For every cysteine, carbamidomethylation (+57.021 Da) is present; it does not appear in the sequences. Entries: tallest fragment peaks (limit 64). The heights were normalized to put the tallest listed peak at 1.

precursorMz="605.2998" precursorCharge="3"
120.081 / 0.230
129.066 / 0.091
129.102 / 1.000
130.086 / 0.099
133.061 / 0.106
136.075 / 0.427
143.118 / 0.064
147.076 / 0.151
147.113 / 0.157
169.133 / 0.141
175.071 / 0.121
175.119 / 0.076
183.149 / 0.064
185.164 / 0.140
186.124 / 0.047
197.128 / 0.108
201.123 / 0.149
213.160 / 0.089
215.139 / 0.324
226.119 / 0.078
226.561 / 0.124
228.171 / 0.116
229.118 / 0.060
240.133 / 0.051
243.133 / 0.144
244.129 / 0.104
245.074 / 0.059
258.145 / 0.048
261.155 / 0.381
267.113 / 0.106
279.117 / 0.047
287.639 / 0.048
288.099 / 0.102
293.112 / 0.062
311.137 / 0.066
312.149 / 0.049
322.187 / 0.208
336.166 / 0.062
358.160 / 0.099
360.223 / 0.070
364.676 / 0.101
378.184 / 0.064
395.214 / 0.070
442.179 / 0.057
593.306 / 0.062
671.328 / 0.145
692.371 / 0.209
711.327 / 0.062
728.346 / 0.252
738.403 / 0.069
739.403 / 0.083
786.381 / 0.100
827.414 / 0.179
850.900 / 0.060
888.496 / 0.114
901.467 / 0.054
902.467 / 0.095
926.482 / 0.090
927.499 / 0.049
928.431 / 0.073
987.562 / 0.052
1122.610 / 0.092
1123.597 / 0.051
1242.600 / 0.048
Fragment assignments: y1 +K at 147.113 | y2 +N at 261.155 | y7 at 928.431 | y10 +ADK at 1242.600 | y13++ +DLT at 786.381 | y14++ +E at 850.900 | b2 +LE at 243.133 | b3 +D at 358.160 | y1-H2O at 129.102 | y1-NH3 at 130.086 | y2-NH3 at 244.129 | a2 at 215.139 | immonium F at 120.081 | immonium Y at 136.075
Candidate: LEDLTADKDYFELNK (near certain)
Modified residues: none
Elemental formula: C81H124N18O29
Calculated monoisotopic mass: 1812.8782 Da
Intensity explained: 41%
Bonds covered: 7 of 14
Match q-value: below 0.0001
Protein: Carbohydrate ABC transporter substrate-binding protein, CUT1 family (Ferpe_0504, H9UAU9)
Location: 99-113
Specificity: one end was not made by the enzyme
Stretches of unproven order: L4-T5, A6-K8, D9-L13

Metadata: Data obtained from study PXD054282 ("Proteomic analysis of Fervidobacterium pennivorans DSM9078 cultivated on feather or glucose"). The material is from Fervidobacterium pennivorans DSM 9078. The sample: strain: DSM 9078; genome: CP003260. enzyme=trypsin. The experiment used Orbitrap Exploris 480 as its mass spectrometer.